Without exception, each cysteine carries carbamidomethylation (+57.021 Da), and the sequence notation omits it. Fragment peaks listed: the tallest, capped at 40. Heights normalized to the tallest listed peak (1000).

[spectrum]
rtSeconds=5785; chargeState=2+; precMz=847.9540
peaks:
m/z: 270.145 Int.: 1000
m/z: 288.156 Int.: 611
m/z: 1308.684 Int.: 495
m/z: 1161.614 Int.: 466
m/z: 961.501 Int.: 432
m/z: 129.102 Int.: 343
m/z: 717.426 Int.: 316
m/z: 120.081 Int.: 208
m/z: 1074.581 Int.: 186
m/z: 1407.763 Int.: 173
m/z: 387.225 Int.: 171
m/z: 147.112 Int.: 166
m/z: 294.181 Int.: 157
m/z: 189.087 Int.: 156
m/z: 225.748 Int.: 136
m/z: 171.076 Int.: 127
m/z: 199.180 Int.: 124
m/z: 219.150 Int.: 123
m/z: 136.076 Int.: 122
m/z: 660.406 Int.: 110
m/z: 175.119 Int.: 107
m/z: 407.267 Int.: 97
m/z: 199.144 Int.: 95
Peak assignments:
147.112 → y1 +K
294.181 → y2 +F
407.267 → y3 +L
660.406 → y6 +PGV
717.426 → y7 +G
961.501 → y9 +DE
1074.581 → y10 +L
1161.614 → y11 +S
1308.684 → y12 +F
1407.763 → y13 +V
189.087 → b2 +TS
288.156 → b3 +V
387.225 → b4 +V
129.102 → y1-H2O
171.076 → b2-H2O
270.145 → b3-H2O
199.144 → int(VV)
120.081 → imm. F
Peptide candidates:
1. TSVVFSLDEGPGVLFK | 0.99
Modified residues: none | Mass error: +0.4 ppm | Cleavages seen: 11 of 15 | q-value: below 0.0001 | Protein: Arogenate dehydratase (A0A3Q7J1V8) | Protein positions: 298-313 | Taxon: Solanum lycopersicum | Measured neutral mass: 1693.893 Da | Order taken from the database: T1-S2, D8-E9, P11-V13

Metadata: This sample is of Solanum lycopersicum origin. Recorded for this sample: strain: Micro-Tom; material: stamens from 10 mm floral buds. The peptides come from proteins digested with trypsin. Source instrument: Q Exactive.